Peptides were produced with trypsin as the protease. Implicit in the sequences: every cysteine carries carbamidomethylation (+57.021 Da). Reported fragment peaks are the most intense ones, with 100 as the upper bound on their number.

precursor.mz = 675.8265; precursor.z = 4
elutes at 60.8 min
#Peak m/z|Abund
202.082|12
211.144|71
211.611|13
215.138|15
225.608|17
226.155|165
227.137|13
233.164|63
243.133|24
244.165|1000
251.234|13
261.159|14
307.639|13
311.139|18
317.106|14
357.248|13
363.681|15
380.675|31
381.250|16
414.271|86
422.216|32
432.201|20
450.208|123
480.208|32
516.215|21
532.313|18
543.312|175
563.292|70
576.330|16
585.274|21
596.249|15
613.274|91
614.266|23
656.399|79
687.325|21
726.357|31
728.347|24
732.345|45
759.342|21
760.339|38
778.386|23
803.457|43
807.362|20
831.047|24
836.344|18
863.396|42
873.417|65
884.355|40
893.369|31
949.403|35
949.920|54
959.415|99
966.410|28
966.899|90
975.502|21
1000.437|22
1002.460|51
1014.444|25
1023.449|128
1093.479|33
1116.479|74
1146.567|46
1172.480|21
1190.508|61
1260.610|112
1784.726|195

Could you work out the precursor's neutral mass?
From (m/z − 1.00728) × 4 we get 2699.277 Da.

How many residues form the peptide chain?
Residue count: 25.

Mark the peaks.
244.17 = y_2 +PK; 357.25 = y_3 +I; 414.27 = y_4 +G; 543.31 = y_5 +E; 656.40 = y_6 +I; 803.46 = y_7 +F; 975.50 = y_9 +GD; 1146.57 = y_11 +GN; 1260.61 = y_12 +N; 211.14 = b_2 +LP; 563.29 = b_6; 726.36 = b_7 +Y; 363.68 = b_7(2+); 873.42 = b_8 +F; 863.40 = b_16(2+); 949.40 = b_18(2+) +GD; 226.16 = y_2-H2O; 227.14 = y_2-NH3; 1014.44 = b_19-NH3(2+); 215.14 = internal IE-CO; 233.16 = internal FI-CO; 243.13 = internal IE; 261.16 = internal FI; 311.14 = internal YF; 450.21 = internal PAGSH; 613.27 = internal PAGSHY

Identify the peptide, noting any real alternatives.
* LPAGSHYFIEMGHNGNGDFIEGIPK	0.99

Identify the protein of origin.
Extracellular serine-rich protein (SMACR_08770, A0A8S8ZLK9), residues 300 to 324.

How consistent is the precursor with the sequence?
The calculated value is m/z 675.8273, and the resulting error is -1.2 ppm.